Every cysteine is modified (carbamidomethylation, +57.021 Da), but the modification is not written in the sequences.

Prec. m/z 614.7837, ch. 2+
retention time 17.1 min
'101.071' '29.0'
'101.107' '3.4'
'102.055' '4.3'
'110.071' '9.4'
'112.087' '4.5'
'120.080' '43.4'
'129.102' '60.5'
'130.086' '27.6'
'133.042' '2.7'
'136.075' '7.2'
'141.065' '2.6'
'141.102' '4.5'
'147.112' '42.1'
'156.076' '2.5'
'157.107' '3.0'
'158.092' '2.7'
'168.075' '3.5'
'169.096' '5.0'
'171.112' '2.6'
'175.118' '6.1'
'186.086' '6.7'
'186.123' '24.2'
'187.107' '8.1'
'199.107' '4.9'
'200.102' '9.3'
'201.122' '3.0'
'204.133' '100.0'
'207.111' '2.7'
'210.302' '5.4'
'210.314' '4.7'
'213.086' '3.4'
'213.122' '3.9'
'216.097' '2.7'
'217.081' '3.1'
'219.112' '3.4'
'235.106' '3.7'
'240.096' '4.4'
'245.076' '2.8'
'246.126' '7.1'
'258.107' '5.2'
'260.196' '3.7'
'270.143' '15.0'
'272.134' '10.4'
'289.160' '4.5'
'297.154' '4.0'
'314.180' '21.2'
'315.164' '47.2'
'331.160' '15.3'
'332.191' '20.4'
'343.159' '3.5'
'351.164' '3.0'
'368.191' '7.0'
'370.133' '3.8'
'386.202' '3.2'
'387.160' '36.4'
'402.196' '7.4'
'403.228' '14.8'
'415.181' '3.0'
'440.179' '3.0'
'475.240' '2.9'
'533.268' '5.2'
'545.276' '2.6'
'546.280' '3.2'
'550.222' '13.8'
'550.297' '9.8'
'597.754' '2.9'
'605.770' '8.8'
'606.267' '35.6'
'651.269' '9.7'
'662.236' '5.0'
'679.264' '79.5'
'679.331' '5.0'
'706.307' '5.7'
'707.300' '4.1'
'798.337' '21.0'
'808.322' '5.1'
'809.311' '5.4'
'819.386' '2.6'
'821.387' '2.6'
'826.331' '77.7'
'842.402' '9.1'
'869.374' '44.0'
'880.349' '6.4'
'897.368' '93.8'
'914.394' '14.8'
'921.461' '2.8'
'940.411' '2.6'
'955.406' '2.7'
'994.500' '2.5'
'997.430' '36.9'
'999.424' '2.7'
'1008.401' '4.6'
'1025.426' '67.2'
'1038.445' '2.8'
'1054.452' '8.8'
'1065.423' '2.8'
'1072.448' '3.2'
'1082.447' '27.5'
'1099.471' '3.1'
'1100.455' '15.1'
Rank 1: RDDYEFAQGK
Chance of being right: 99%
Mods: none
Molecular formula: C53H77N15O19
Calculated monoisotopic mass: 1227.5520 Da
Share of listed intensity explained: 82%
Bond coverage: 9 of 9
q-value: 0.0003
Protein match: Aminopeptidase W07G4.4 (LOC116302420, A0A6P8IMG4)
Measured neutral mass: 1227.553 Da
Order not fixed by the main ion series: none
Ion assignments:
- 204.133: y2
- 897.368: b7
- 679.264: b5
- 826.331: b6
- 1025.426: b8
- 129.102: y1-H2O
- 315.164: y3-NH3
- 869.374: a7
- 120.080: Imm-F
- 147.112: y1
- 997.430: a8
- 387.160: b3
- 606.267: precursor-NH3++
- 101.071: Imm-Q
- 130.086: y1-NH3
- 1082.447: b9
- 186.123: y2-H2O
- 314.180: y3-H2O
- 798.337: a6
- 332.191: y3
- 403.228: y4
- 550.222: b4
- 272.134: b2
- 550.297: y5
- 651.269: a5
- 200.102: internal-AQ
- 842.402: y7
- 1054.452: a9
- 605.770: precursor-H2O++
- 187.107: y2-NH3
- 136.075: Imm-Y
- 186.086: internal-QG
- 880.349: b7-NH3
- 809.311: b6-NH3
- 533.268: y5-NH3
- 808.322: b6-H2O
- 662.236: b5-NH3
- 679.331: y6
- 1008.401: b8-NH3
- 112.087: Imm-R-NH3
- 102.055: Imm-E
- 370.133: b3-NH3
- 101.107: Imm-K
- 219.112: internal-FA
- 1072.448: y9
- 386.202: y4-NH3
- 440.179: b7-H2O++
- 1065.423: b9-NH3
- 158.092: internal-QG-CO

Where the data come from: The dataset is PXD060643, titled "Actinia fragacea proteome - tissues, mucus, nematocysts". The sample derives from Actinia fragacea. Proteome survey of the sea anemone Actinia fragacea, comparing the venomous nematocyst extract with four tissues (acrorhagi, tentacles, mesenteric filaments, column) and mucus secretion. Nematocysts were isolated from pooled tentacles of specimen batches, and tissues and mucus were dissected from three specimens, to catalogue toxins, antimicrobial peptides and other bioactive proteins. Experimental condition: extract: SDT buffer protein extract, trypsin digest. The enzyme used for digestion was trypsin. Instrument of acquisition: Q Exactive HF.